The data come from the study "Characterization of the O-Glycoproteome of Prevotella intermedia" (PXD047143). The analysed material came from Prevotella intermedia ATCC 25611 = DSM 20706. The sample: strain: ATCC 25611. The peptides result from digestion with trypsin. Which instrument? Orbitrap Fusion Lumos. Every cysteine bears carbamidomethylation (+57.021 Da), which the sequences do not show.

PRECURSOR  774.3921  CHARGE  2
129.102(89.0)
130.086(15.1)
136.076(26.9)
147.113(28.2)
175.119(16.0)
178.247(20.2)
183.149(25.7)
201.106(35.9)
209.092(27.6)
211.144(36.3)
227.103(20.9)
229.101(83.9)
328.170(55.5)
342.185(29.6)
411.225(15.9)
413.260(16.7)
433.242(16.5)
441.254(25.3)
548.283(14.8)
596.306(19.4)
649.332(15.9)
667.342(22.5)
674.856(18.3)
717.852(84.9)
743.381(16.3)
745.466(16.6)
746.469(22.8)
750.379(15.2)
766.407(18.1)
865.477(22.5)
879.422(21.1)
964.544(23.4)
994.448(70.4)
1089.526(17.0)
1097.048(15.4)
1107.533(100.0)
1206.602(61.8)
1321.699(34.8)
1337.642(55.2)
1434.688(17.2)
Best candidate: IPMVLDETTHTYK [firm]
Chemical formula: C69H110N16O22S; Calculated mass: 1546.7701 Da; Mass error: -0.3 ppm; Intensity explained: 74%; Measured neutral mass: 1546.770 Da; Residues the ladder does not order: T11-Y12
Peak labels: 1107.533 -> y(9)+, 129.102 -> y(1)-H2O+, 717.852 -> y(12)++, 229.101 -> internal PM, 994.448 -> y(8)+, 1206.602 -> y(10)+, 328.170 -> internal PMV, 1337.642 -> y(11)+, 211.144 -> b(2)+, 201.106 -> internal PM-CO, 342.185 -> b(3)+, 147.113 -> y(1)+, 136.076 -> imm. Y, 183.149 -> a(2)+, 441.254 -> b(4)+, 879.422 -> y(7)+, 1434.688 -> y(12)+, 1089.526 -> y(9)-H2O+, 413.260 -> a(4)+, 649.332 -> y(5)+, 411.225 -> y(3)+, 750.379 -> y(6)+, 130.086 -> y(1)-NH3+, 548.283 -> y(4)+